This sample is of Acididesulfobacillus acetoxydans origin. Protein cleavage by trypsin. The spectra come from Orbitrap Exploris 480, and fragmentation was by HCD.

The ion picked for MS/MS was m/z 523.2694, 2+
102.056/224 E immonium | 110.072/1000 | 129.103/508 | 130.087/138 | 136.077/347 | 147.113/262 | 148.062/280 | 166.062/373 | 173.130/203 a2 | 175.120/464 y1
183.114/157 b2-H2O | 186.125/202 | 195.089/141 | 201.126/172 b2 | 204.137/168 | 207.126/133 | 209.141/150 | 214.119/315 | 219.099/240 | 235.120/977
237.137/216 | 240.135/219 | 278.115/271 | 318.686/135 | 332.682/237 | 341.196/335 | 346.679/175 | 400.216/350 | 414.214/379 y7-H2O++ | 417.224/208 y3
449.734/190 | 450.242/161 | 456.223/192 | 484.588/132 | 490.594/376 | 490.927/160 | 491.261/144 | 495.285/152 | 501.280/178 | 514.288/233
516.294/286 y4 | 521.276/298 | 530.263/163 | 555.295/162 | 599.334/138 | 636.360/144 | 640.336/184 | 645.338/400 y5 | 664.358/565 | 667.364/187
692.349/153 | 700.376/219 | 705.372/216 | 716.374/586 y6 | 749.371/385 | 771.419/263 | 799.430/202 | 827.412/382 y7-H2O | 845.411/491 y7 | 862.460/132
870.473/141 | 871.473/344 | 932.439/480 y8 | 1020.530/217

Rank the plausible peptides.
1. LSEAEVQNR [confident]

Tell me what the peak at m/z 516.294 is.
The ion observed at m/z 516.294 is y4. It represents the last 4 residues (VQNR), charge 1+.

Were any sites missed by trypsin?
None.

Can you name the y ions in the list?
y1, y3, y4, y5, y6, y7 and y8.